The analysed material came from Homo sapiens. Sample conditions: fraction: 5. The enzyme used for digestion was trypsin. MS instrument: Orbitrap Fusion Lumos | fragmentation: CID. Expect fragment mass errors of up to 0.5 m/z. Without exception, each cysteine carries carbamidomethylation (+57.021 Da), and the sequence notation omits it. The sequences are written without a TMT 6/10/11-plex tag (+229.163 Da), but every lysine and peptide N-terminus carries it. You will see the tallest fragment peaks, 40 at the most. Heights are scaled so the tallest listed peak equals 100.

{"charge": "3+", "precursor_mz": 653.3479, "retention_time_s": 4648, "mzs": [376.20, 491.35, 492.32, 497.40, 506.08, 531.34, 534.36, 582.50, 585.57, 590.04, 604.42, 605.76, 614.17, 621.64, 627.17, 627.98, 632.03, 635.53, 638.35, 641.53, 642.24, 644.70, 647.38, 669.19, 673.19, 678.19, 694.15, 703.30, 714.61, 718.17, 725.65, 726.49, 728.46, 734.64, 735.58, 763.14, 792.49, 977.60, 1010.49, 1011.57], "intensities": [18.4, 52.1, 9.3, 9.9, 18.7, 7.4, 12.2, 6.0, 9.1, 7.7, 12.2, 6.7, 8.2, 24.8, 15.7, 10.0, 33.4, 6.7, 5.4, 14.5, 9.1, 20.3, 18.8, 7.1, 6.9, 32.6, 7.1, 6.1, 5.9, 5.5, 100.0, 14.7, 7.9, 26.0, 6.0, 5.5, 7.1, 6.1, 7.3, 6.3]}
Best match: YLCASSVGGETLDK, probability 0.90
Modifications: only the fixed ones | Formula: C79[13C]8H142N18[15N]2O28S | Monoisotopic mass: 1957.0232 Da | Precursor mass error: -0.7 ppm | Intensity explained: 51% | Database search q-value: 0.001 | From protein: Protein TASOR 2 (TASOR2, Q5VWN6) | Order taken from the database: Y1-V7, G9-E10
Fragment matches: b12-H2O 2+ at 725.65 | y2 at 491.35 | b11 2+ at 678.19 | b12 2+ at 734.64 | b7 2+ or b2 at 506.08 | y1 at 376.20 | b10 2+ at 627.17 | b8 2+ at 534.36 | y3 at 604.42 | y2 isotope at 492.32 | b7 at 1010.49